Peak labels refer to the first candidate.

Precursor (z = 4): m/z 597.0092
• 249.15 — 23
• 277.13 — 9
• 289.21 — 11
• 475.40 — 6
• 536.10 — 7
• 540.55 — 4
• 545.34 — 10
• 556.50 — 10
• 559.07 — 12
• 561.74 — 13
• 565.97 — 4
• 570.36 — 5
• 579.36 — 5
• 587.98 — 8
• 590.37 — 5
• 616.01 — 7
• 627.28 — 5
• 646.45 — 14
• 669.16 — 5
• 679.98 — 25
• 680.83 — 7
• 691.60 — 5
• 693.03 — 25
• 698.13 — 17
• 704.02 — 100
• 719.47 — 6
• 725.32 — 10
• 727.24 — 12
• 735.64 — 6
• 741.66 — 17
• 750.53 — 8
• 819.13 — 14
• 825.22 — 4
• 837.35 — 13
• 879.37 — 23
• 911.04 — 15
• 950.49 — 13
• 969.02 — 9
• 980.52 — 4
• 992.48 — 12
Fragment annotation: 289.21 y2 +NR; 475.40 y4 +AD; 590.37 y5 +D; 719.47 y6 +E; 879.37 y7 +C(+57.02); 992.48 y8 +I; 693.03 y12^2+; 750.53 y13^2+ +D; 819.13 y14^2+ +H; 969.02 y17^2+ +GNE; 646.45 y17^3+; 704.02 y19^3+ +AT; 277.13 b2 +YL; 249.15 a2; 741.66 y20^3+ or y13-H2O^2+
Putative IDs:
- YLATGNEHDPTGHIC(+57.02)EDADNR (confident)
Monoisotopic mass: 2384.0088 Da; Error: -0.4 ppm; Share of listed intensity explained: 56%; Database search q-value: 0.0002; Stretches of unproven order: Y1-L2, A3-T4, G5-E7, P10-H13, A18-D19, N20-R21

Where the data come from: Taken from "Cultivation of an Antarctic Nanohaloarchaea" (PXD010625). Experimental condition: run type: fraction series; organism: Candidatus Nanohaloarchaeum antarcticus with Halorubrum lacusprofundi (enrichment co-culture); material: cells (whole cell protein extract); extract: SDS-PAGE gel slice, in-gel trypsin digest; fraction: gel slice 95-175 kDa. Protease for the digest: trypsin. These spectra were measured on Orbitrap Fusion Lumos. Fragment masses are of low resolution, good to about 0.5 m/z.